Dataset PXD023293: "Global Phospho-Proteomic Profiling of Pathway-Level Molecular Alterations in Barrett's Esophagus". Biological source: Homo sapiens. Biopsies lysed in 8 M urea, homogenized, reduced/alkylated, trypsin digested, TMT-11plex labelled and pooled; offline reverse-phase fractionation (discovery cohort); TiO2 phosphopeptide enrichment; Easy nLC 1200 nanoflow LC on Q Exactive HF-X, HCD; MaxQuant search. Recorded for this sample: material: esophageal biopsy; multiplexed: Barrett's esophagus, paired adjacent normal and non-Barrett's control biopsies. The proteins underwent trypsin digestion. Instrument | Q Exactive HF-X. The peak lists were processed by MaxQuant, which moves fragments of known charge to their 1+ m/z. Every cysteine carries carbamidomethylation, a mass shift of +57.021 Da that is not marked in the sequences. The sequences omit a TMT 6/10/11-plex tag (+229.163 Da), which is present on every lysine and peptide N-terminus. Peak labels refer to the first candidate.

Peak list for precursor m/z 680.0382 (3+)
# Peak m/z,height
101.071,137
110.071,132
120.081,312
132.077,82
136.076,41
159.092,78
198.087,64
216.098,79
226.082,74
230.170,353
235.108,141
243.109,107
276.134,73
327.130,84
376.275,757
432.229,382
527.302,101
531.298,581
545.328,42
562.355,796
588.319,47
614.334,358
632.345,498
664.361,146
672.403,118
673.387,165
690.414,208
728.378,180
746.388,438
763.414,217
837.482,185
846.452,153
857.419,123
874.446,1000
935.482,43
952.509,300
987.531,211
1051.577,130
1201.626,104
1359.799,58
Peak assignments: y1 +K (376.275), y2 +W (562.355), y3 +Q (690.414), y4 +F (837.482), y5 +D (952.509), y6 +V (1051.577), b2 +SD (432.229), b3 +V (531.298), b4 +T (632.345), b5 +N (746.388), b6 +Q (874.446), b7 +L (987.531), b9 +VD (1201.626), y2-17 (545.328), y3-18 (672.403), y3-17 (673.387), y5-17 (935.482), b4-18 (614.334), b5-18 (728.378), b6-17 (857.419), a6 (846.452), TN-18 internal (198.087), TN internal (216.098), NQ internal (243.109), FQ internal (276.134), imm Q (101.071), imm F (120.081), imm W (159.092), tag ion (230.170)
First choice: SDVTNQLVDFQWK (0.99)
Molecular formula: C87[13C]8H146N20[15N]2O27
Monoisotopic mass: 2037.0937 Da
Error: -0.4 ppm
Intensity explained: 88%
Bonds covered: 11 of 12
From protein: COMM domain-containing protein 6 (COMMD6, Q7Z4G1)
Location: 13-25
Organism: Homo sapiens
Measured neutral mass: 2037.093 Da
Order not shown by the fragments: S1-D2